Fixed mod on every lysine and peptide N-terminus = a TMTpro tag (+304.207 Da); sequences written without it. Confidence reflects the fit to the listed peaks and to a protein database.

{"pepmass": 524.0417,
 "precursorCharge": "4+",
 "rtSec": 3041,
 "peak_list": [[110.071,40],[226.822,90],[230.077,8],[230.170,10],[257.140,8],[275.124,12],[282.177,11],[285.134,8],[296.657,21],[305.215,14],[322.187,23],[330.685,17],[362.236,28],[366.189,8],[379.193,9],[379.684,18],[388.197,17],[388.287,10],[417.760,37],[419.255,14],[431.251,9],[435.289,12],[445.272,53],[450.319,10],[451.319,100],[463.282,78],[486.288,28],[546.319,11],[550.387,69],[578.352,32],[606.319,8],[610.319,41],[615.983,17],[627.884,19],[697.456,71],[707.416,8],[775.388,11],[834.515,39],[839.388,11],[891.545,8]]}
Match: GTM[+15.9949]NDVALHHFVK (very strong)
Modifications: oxidation on M3
Elemental formula: C81[13C]14H151N21[15N]4O25S
Bonds covered: 10 of 12
Neutral mass: 2092.138 Da
Residues whose order the peaks leave open: N4-D5, A7-L8
Labelled peaks: 451.319 -> y1 | 463.282 -> b2 | 697.456 -> y3 | 550.387 -> y2 | 445.272 -> b2-H2O | 610.319 -> b3 | 110.071 -> imm. H | 834.515 -> y4 | 417.760 -> y4(2+) | 578.352 -> y7(2+) | 362.236 -> b1 | 486.288 -> y5(2+) | 322.187 -> internal ALH | 627.884 -> y8(2+) | 305.215 -> whole tag | 275.124 -> internal HH | 435.289 -> a2 | 546.319 -> b3-CH4SO | 775.388 -> b5-CH4SO | 839.388 -> b5 | 230.077 -> internal ND | 257.140 -> internal HF-CO | 285.134 -> internal HF

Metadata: The sample is from Bdellovibrio bacteriovorus HD100. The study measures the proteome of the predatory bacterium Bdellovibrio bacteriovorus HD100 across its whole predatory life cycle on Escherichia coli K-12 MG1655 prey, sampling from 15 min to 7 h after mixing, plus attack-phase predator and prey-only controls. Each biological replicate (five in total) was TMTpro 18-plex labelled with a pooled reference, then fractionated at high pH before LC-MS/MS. Sample details: strain: HD100 and K-12 MG1655; material: cell pellet; genotype: wild type; medium: Ca/HEPES buffer. The sample was digested using trypsin. What were the spectra measured on? Orbitrap Fusion Lumos.